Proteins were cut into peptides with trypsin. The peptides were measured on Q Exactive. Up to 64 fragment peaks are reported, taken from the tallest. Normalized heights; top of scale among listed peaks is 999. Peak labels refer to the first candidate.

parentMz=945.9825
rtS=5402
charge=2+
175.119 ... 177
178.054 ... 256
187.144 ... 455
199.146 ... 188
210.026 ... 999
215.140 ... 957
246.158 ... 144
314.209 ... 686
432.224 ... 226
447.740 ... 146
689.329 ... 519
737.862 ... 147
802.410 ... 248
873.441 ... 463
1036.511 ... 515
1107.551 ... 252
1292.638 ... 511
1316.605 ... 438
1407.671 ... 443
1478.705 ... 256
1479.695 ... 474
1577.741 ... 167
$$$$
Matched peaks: 175.119 -> y1; 246.158 -> y2; 432.224 -> y4; 689.329 -> y7; 802.410 -> y8; 873.441 -> y9; 1036.511 -> y10; 1107.551 -> y11; 1292.638 -> y13; 1407.671 -> y14; 1478.705 -> y15; 1577.741 -> y16; 215.140 -> b2; 314.209 -> b3; 187.144 -> a2; 199.146 -> int VV
Possible peptides:
1. TIVVADGQAYAIAADGEAR (0.99)
Modifications: none | Precursor error: +1.1 ppm | Intensity explained: 72% | Bond coverage: 13 of 18 | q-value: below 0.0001 | Precursor neutral mass: 1889.950 Da | Order not shown by the fragments: T1-I2, G7-Q8, A13-D15, G16-E17